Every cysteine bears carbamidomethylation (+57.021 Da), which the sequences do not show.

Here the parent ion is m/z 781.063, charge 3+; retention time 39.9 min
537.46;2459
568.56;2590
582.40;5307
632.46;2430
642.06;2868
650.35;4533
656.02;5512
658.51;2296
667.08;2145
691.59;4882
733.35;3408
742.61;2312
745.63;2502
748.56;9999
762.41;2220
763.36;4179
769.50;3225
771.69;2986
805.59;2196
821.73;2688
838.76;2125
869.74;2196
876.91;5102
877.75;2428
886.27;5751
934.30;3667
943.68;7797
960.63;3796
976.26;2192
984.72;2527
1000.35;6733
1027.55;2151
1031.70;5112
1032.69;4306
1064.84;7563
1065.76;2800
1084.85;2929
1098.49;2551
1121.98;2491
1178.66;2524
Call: VNELDERIGHFANIEETLNK, probability 0.99
PTMs: none
Elemental formula: C101H161N29O35
Calculated mass: 2340.1710 Da
Cleavages seen: 16 of 19
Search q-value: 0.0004
From protein: Septum site-determining protein DivIVA (divIVA, P71021)
Protein's organism: Bacillus subtilis
Order not fixed by the main ion series: R7-G9, L18-N19
Marked peaks: b_10++ 582.40, b_11++ 656.02, y_11++ 658.51, b_12++ 691.59, y_6 733.35, b_13++ 748.56, y_14++ 821.73, b_15++ 869.74, y_15++ 886.27, b_16++ 934.30, y_16++ 943.68, y_8 960.63, b_17++ 984.72, y_17++ 1000.35, y_9 1031.70, y_18++ 1064.84, b_19++ 1098.49, y_19++ 1121.98, y_10 1178.66

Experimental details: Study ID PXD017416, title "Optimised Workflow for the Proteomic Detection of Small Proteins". The sample comes from Bacillus subtilis subsp. subtilis str. 168. Sample details: strain: 168 trp+; material: cells (intracellular proteins); extract: Lys-C digest; method: LTQ Orbitrap Elite, CID. Fragmentation type: CID. Expect fragment mass errors of up to 0.5 m/z.